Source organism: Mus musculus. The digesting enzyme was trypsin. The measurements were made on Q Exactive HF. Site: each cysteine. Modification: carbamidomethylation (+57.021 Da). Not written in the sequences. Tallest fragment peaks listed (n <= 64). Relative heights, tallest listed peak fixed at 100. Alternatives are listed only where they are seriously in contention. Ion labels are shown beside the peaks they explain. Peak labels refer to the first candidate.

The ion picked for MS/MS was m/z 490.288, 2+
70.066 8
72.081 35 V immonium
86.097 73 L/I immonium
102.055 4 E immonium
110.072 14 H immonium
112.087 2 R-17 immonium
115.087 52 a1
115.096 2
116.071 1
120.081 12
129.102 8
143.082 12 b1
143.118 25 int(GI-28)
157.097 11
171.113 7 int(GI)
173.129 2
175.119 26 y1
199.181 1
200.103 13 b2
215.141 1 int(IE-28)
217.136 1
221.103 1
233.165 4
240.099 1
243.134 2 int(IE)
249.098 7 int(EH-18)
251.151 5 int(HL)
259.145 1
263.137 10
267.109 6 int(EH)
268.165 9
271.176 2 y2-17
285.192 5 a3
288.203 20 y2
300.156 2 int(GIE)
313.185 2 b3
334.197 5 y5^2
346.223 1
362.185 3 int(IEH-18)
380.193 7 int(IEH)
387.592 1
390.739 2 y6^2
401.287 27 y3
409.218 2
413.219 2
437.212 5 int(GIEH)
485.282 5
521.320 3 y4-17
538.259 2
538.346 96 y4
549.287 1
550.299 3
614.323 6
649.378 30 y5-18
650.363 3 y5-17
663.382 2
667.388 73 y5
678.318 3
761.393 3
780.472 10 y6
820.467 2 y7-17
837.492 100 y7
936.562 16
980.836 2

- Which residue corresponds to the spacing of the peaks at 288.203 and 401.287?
  The two peaks differ by 113.084; this matches leucine or isoleucine (L/I), residue mass 113.084.

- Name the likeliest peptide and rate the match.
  {"(+43.01)-VGIEHLLR": 0.90}

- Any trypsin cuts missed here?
  It has none.

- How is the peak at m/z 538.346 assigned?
  At m/z 538.346: y4, corresponding to the last 4 residues (HLLR), charge 1+.

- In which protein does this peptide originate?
  Collagen alpha-3(VI) chain (Col6a3, E9PWQ3), residues 1718 to 1725.